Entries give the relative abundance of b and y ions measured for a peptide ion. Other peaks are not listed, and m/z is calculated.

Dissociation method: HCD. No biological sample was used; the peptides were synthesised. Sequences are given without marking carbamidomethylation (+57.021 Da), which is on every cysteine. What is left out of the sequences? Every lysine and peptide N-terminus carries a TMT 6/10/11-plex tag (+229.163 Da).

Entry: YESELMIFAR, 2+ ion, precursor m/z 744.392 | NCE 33
175.119 100.00 y1;
246.156 11.00 y2;
393.234 56.98 b1;
506.309 14.00 y4;
522.276 46.00 b2;
548.279 12.00 y9^2;
609.308 9.00 b3;
637.349 12.00 y5;
738.351 52.00 b4;
750.433 38.99 y6;
851.435 64.99 b5;
879.476 8.00 y7;
966.508 43.99 y8;
982.475 83.98 b6;
1095.550 83.98 y9;
1242.628 21.00 b8;
1313.665 14.00 b9

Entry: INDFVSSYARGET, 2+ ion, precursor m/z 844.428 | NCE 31
120.066 1.00 y1;
343.254 38.99 b1;
457.297 13.00 b2;
462.231 4.00 y4;
533.268 4.00 y5;
572.324 100.00 b3;
691.867 35.01 b10^2;
696.331 4.00 y6;
719.393 18.01 b4;
720.378 8.00 b11^2;
783.363 5.00 y7;
784.899 40.99 b12^2;
818.461 23.00 b5;
870.395 15.00 y8;
905.493 9.00 b6;
969.464 9.00 y9;
992.525 10.00 b7;
1116.532 46.00 y10;
1155.588 5.00 b8;
1226.625 7.00 b9;
1231.559 6.00 y11;
1345.602 21.00 y12

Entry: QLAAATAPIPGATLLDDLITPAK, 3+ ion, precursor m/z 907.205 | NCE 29
376.276 12.00 y1;
447.313 4.00 y2;
471.313 2.00 b2;
542.350 4.00 b3;
544.366 74.02 y3;
613.387 6.00 b4;
645.413 62.99 y4;
684.424 9.00 b5;
758.497 26.00 y5;
785.472 12.00 b6;
827.485 6.00 y14^2;
856.509 38.99 b7;
871.581 5.00 y6;
953.562 4.00 b8;
986.608 5.00 y7;
1066.646 100.00 b9;
1101.635 11.00 y8;
1214.719 8.00 y9;
1220.720 2.00 b11;
1291.757 4.00 b12;
1327.803 2.00 y10;
1392.805 3.00 b13;
1428.851 2.00 y11;
1505.889 2.00 b14;
1653.962 2.00 y14

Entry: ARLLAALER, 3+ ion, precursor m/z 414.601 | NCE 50
175.119 100.00 y1;
229.158 38.99 b2^2;
285.700 9.00 b3^2;
301.207 37.01 b1;
304.162 11.00 y2;
342.242 11.00 b4^2;
377.760 8.00 b5^2;
417.246 8.00 y3;
457.308 4.00 b2;
488.283 12.00 y4;
559.320 16.00 y5;
570.393 5.00 b3;
672.404 6.00 y6;
683.477 6.00 b4;
754.514 7.00 b5;
785.488 3.00 y7

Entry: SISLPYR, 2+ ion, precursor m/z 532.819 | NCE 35
175.119 79.00 y1;
317.202 25.00 b1;
338.182 2.00 y2;
430.286 18.01 b2;
435.235 18.01 y3;
517.318 75.00 b3;
548.319 6.00 y4;
630.402 100.00 b4;
635.351 18.99 y5;
727.455 7.00 b5;
748.435 16.00 y6;
890.518 21.00 b6

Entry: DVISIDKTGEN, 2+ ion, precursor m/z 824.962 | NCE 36
133.061 1.00 y1;
345.197 100.00 b1;
444.266 75.98 b2;
557.350 43.99 b3;
615.379 20.00 b7^2;
644.382 29.00 b4;
665.903 12.00 b8^2;
694.414 9.00 b9^2;
757.466 9.00 b5;
758.935 26.00 b10^2;
777.430 37.99 y5;
872.493 35.01 b6;
892.457 12.00 y6;
1005.541 5.00 y7;
1092.573 15.00 y8;
1205.657 7.00 y9;
1304.726 3.00 y10

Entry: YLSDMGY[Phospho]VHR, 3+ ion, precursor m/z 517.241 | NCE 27
156.593 2.00 y2^2;
175.119 14.00 y1;
206.127 4.00 y3^2;
312.178 15.00 y2;
327.642 6.00 y4^2;
356.152 36.01 y5^2;
393.234 13.00 b1;
411.246 18.99 y3;
421.673 48.00 y6^2;
479.186 8.00 y7^2;
506.318 15.00 b2;
522.702 3.00 y8^2;
593.350 13.00 b3;
654.276 18.01 y4;
688.301 5.00 b9^2;
708.377 100.00 b4;
711.297 68.99 y5;
839.417 9.00 b5;
842.338 8.00 y6;
896.439 8.00 b6;
957.365 3.00 y7;
1139.468 3.00 b7

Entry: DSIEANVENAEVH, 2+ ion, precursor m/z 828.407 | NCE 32
156.077 100.00 y1;
255.145 29.00 y2;
345.197 7.00 b1;
384.188 7.00 y3;
432.229 5.00 b2;
455.225 5.00 y4;
545.313 9.00 b3;
569.268 4.00 y5;
674.356 18.01 b4;
698.310 2.00 y6;
745.393 11.00 b5;
859.436 22.00 b6;
958.504 11.00 b7;
1087.547 8.00 b8;
1201.590 3.00 b9;
1272.627 2.00 b10;
1401.670 4.00 b11;
1500.738 3.00 b12

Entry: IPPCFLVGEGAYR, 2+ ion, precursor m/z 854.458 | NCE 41
175.119 52.98 y1;
338.182 9.00 y2;
343.254 100.00 b1;
409.219 5.00 y3;
440.307 6.00 b2;
466.241 64.99 y4;
595.283 7.00 y5;
634.808 4.00 y11^2;
652.305 49.00 y6;
683.335 9.00 y12^2;
697.390 9.00 b4;
751.373 38.99 y7;
844.459 10.00 b5;
864.457 33.01 y8;
1011.526 38.99 y9;
1171.556 33.01 y10;
1268.609 38.99 y11;
1365.662 85.99 y12

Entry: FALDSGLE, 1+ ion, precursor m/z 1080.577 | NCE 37
148.060 1.00 y1;
261.145 1.00 y2;
377.239 87.99 b1;
448.276 100.00 b2;
561.360 29.00 b3;
676.387 91.02 b4;
763.419 17.00 b5;
820.440 25.00 b6;
933.524 5.00 b7

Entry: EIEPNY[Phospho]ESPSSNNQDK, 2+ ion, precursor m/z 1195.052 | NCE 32
359.213 37.99 b1;
376.276 64.01 y1;
472.297 42.99 b2;
491.303 10.00 y2;
601.339 100.00 b3;
619.361 6.00 y3;
698.392 3.00 b4;
733.404 9.00 y4;
812.435 6.00 b5;
847.447 5.00 y5;
894.886 5.00 y13^2;
934.479 7.00 y6;
1021.511 4.00 y7;
1055.465 5.00 b6;
1118.564 26.00 y8;
1184.507 9.00 b7;
1205.596 17.00 y9;
1271.539 6.00 b8;
1334.639 6.00 y10;
1770.742 3.00 b13;
1788.764 12.00 y13

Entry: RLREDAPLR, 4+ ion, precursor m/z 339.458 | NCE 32
175.119 25.00 y1;
193.132 7.00 y3^2;
193.639 3.00 b1^2;
219.157 3.00 b3^3;
262.171 9.00 b4^3;
288.203 21.00 y2;
300.514 100.00 b5^3;
324.193 7.00 b6^3;
328.232 2.00 b3^2;
356.543 3.00 b7^3;
385.256 30.00 y3;
392.753 2.00 b4^2;
450.267 14.00 b5^2;
456.293 30.00 y4;
485.277 3.00 y8^2;
485.785 6.00 b6^2;
571.320 2.00 y5;
700.362 1.00 y6